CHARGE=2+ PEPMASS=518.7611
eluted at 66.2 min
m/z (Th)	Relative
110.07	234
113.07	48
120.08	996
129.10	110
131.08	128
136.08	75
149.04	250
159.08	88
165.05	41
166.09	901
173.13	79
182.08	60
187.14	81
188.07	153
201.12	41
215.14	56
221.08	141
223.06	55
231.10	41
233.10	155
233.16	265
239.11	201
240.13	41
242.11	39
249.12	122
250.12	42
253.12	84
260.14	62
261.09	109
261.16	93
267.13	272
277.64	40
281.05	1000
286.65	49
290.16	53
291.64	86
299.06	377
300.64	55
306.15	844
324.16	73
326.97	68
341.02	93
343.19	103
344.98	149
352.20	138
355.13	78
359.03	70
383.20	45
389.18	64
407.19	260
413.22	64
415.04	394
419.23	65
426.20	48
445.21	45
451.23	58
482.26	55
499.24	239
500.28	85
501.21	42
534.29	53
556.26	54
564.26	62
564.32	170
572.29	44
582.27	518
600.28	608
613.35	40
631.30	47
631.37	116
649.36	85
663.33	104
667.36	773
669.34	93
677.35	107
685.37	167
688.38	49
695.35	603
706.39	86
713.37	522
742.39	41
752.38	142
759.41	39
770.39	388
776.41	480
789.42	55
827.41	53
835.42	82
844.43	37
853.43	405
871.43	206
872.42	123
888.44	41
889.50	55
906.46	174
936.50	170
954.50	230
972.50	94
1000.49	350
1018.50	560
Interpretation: HTIM[Oxidation]TIGTF [very strong, 99%]
Backbone bonds with an ion: 7 of 8
Stretches of unproven order: H1-T2
Peak annotations:
mz,ion
110.07,imm. H
120.08,imm. F
131.08,int. GT-CO
159.08,int. GT
166.09,y1
187.14,int. TI-CO
215.14,int. TI
239.11,b2
249.12,y2-H2O
250.12,b4²⁺
267.13,y2
291.64,b5-H2O²⁺
300.64,b5²⁺
306.15,y3-H2O
324.16,y3
352.20,b3
419.23,y4-H2O
499.24,b4
572.29,a5
582.27,b5-H2O
600.28,b5
649.36,b6-CH4SO
685.37,a6
695.35,b6-H2O
706.39,b7-CH4SO
713.37,b6
742.39,a7
752.38,b7-H2O
770.39,b7
853.43,b8-H2O
871.43,b8

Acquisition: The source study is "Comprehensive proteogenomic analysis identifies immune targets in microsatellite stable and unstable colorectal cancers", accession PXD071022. The biological source of the sample is Homo sapiens. The peptides were not produced by a protease digestion step. What were the spectra measured on? Orbitrap Ascend.